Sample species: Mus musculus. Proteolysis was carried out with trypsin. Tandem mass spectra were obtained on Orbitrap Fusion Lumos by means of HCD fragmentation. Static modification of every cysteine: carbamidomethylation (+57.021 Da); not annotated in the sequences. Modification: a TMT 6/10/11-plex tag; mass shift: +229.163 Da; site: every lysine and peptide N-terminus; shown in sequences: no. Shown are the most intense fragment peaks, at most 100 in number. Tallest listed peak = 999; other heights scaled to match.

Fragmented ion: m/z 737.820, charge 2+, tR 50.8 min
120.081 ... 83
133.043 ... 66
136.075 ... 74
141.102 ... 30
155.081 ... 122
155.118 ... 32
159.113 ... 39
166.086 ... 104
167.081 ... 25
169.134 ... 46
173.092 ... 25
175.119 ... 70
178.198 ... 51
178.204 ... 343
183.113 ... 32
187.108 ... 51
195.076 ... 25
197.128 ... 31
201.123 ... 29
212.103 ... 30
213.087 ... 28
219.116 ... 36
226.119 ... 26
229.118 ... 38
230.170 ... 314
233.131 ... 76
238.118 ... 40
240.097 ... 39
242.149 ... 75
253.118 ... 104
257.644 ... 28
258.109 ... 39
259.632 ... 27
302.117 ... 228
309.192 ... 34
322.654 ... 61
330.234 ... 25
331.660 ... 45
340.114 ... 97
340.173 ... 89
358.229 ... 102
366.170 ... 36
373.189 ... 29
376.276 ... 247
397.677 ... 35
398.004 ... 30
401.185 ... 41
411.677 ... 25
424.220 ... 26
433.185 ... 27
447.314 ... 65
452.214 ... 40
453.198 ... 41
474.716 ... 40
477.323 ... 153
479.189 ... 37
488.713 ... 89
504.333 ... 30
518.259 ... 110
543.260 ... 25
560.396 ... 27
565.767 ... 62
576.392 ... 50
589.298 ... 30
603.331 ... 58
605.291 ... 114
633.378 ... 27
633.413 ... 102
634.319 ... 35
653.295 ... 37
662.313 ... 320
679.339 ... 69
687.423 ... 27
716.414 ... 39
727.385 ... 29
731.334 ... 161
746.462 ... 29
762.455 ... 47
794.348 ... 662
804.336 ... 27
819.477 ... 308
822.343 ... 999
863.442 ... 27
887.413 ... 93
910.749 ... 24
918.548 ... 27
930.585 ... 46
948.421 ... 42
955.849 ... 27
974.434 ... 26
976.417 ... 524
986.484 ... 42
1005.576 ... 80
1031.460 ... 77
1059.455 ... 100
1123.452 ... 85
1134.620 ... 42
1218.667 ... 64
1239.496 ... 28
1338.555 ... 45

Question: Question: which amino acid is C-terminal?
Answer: F (phenylalanine).

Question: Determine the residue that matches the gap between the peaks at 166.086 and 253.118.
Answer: Spacing 87.032 -> serine (S), residue mass 87.032.

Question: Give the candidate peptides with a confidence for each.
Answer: QCSGCPGM(ox)VSF 99%

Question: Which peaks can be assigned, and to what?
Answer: 120.081 -> immonium F; 133.043 -> immonium C(cam); 166.086 -> y1; 230.170 -> cleaved tag; 253.118 -> y2; 302.117 -> int PGM(ox); 330.234 -> a1; 358.229 -> b1; 401.185 -> int PGM(ox)V; 518.259 -> b2; 589.298 -> y6-CH4SO; 605.291 -> b3; 634.319 -> a4; 653.295 -> y6; 662.313 -> b4; 794.348 -> a5; 804.336 -> b5-H2O; 822.343 -> b5; 948.421 -> a7; 976.417 -> b7; 1059.455 -> b8-CH4SO; 1123.452 -> b8